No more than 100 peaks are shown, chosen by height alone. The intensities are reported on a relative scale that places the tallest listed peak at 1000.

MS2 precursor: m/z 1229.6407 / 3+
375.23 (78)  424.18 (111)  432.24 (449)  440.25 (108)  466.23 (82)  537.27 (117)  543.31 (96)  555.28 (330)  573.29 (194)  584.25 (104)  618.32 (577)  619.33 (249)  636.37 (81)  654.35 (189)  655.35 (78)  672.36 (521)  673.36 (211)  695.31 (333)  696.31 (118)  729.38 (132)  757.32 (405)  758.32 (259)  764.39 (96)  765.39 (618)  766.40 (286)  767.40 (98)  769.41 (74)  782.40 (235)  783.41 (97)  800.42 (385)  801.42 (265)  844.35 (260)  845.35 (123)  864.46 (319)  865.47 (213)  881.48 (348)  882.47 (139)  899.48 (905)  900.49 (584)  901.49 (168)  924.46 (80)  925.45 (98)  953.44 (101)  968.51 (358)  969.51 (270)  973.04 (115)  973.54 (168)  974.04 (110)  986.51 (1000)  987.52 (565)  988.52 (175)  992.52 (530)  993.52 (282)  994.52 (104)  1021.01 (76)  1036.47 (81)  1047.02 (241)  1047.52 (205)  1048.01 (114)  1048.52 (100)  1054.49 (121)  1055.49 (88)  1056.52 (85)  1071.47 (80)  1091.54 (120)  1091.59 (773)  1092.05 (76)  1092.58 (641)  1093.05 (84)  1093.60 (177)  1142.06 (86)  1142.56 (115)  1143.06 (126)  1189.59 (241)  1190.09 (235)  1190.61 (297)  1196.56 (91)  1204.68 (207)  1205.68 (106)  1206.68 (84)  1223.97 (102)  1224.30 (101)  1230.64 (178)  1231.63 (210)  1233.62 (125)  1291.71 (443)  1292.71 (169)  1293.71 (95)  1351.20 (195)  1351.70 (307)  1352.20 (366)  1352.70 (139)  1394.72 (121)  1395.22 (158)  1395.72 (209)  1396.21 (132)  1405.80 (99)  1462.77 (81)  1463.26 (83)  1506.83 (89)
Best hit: EGSVSIVGAVSPPGGDFADPVTAATLSIVQVFWGLDK - 99%
Calculated mass: 3685.8879 Da; Intensity explained: 68%
Ions assigned: {"986.51": "b11", "899.48": "b10", "1091.59": "y9", "765.39": "y6", "900.49": "b10+i", "618.32": "y5", "987.52": "b11+i", "992.52": "y8", "672.36": "b7", "432.24": "y4", "1291.71": "y11", "800.42": "b9", "1352.20": "y26^2+2i", "968.51": "b11-H2O", "881.48": "b10-H2O", "555.28": "b6-H2O", "864.46": "y7", "1351.70": "y26^2+i", "766.40": "y6+i", "993.52": "y8+i", "969.51": "b11-H2O+i", "801.42": "b9+i", "619.33": "y5+i", "782.40": "b9-H2O", "865.47": "y7+i", "673.36": "b7+i", "1395.72": "y27^2+2i", "1204.68": "y10", "1351.20": "y26^2", "573.29": "b6", "654.35": "b7-H2O", "988.52": "b11+2i", "1292.71": "y11+i", "901.49": "b10+2i", "973.54": "y18^2+i", "1395.22": "y27^2+i", "1352.70": "y26^2+3i", "882.47": "b10-H2O+i", "1396.21": "y27^2+3i", "729.38": "b8", "1394.72": "y27^2", "973.04": "y18^2", "424.18": "int(PPGGD)", "974.04": "y18^2+2i", "440.25": "int(PVTAA)", "1205.68": "y10+i", "994.52": "y8+2i", "767.40": "y6+2i", "783.41": "b9-H2O+i", "1293.71": "y11+2i", "1206.68": "y10+2i", "375.23": "y3", "655.35": "b7-H2O+i"}

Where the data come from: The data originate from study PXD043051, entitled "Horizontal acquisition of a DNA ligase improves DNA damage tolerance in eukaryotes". Origin (species): Adineta vaga. Sample conditions: material: whole animal soluble protein extract. The enzyme used for digestion was trypsin. Instrument = timsTOF Pro.